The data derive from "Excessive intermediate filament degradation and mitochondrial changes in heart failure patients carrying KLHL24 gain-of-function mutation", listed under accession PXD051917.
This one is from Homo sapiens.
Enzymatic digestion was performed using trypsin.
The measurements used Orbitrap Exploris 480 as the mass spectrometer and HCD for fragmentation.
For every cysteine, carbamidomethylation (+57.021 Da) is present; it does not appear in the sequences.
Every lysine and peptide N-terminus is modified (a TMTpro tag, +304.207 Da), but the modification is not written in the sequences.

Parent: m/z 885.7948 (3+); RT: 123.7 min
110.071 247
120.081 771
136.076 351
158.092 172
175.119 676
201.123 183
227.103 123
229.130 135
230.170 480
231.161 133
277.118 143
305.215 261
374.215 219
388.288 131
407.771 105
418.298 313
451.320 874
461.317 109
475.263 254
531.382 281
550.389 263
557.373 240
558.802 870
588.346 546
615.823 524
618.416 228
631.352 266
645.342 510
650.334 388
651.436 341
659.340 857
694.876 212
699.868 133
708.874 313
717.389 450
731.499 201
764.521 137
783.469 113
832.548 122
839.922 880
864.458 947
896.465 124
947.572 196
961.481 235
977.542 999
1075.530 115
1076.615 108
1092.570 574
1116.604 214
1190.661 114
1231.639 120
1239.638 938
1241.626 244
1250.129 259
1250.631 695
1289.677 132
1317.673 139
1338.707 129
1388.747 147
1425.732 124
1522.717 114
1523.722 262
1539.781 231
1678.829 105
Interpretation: RIPESGGDNSVFDIFELTGAAR
Match confidence: 99%
PTMs: only the fixed ones; Elemental formula: C110[13C]7H184N30[15N]2O38; Calculated mass: 2654.3625 Da; Error: +0.0 ppm; Intensity explained: 63%; Bonds covered: 13 of 21; Protein's organism: Homo sapiens; Neutral mass: 2654.363 Da; Peptide ends: one end was not made by the enzyme; Stretches of unproven order: I2-D8, G19-A21
Annotation:
m/z 977.542: y9
m/z 864.458: y8
m/z 1239.638: y11
m/z 839.922: b13(2+)
m/z 558.802: b8(2+)
m/z 659.340: b10(2+)
m/z 120.081: immonium F
m/z 175.119: y1
m/z 1092.570: y10
m/z 588.346: y6
m/z 615.823: b9(2+)
m/z 717.389: y7
m/z 650.334: b10-H2O(2+)
m/z 708.874: b11(2+)
m/z 305.215: cleaved tag
m/z 475.263: y5
m/z 557.373: b2-NH3
m/z 961.481: b15-NH3(2+)
m/z 1539.781: y14
m/z 374.215: y4
m/z 1116.604: b8
m/z 158.092: y1-NH3
m/z 277.118: int FE
m/z 1317.673: b10
m/z 229.130: y2-NH3
m/z 231.161: b1(2+)
m/z 699.868: b11-H2O(2+)
m/z 1289.677: a10
m/z 1338.707: y12
m/z 1425.732: y13
m/z 896.465: b14(2+)
m/z 227.103: int PE
m/z 783.469: b4-NH3
m/z 461.317: b1
m/z 1678.829: b13